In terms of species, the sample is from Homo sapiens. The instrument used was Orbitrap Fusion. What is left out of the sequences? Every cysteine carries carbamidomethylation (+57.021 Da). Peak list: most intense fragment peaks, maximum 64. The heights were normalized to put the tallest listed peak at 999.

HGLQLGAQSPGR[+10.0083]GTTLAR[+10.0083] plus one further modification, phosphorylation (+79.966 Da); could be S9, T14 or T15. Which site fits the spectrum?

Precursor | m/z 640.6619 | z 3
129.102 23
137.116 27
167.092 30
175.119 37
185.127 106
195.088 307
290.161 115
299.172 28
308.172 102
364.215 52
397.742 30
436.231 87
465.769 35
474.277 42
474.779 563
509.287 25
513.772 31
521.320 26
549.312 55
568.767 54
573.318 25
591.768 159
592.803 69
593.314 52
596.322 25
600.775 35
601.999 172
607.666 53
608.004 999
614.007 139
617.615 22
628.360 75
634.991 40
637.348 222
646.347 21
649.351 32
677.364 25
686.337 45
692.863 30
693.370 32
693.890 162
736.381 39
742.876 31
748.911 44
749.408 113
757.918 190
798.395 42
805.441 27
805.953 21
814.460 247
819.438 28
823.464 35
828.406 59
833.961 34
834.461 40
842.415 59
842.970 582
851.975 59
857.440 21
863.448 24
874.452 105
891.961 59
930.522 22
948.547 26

It is on S9, making the peptide HGLQLGAQS[+79.9663]PGR[+10.0083]GTTLAR[+10.0083]. A modification at S9 accounts for y7++ at 397.742, y9++ at 474.779 and y6 at 628.360, whereas one at T14 does not. Agreement with y7++ at 397.742, y9++ at 474.779 and y6 at 628.360 is found for S9 but not for T15.

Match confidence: 99%
Assignments: 185.13 -> y1 | 628.36 -> y6 | 397.74 -> y7++ | 948.55 -> y9 | 474.78 -> y9++ | 686.34 -> y13++ | 742.88 -> y14++ | 863.45 -> y16++ | 891.96 -> y17++ | 195.09 -> b2 | 308.17 -> b3 | 436.23 -> b4 | 549.31 -> b5 | 677.36 -> b7 | 805.44 -> b8 | 834.46 -> y8-NH3 | 465.77 -> y9-H2O++ | 509.29 -> y10-H3PO4++ | 573.32 -> y11-H3PO4++ | 637.35 -> y13-H3PO4++ | 693.89 -> y14-H3PO4++ | 757.92 -> y15-H3PO4++ | 798.40 -> y15-NH3++ | 814.46 -> y16-H3PO4++ | 842.97 -> y17-H3PO4++ | 290.16 -> b3-H2O | 874.45 -> b9-H3PO4 | 819.44 -> b17-H3PO4++ | 167.09 -> a2 | 521.32 -> a5 | 608.00 -> parent-H3PO4+++ | 634.99 -> parent-NH3+++ | 299.17 -> GLQ internal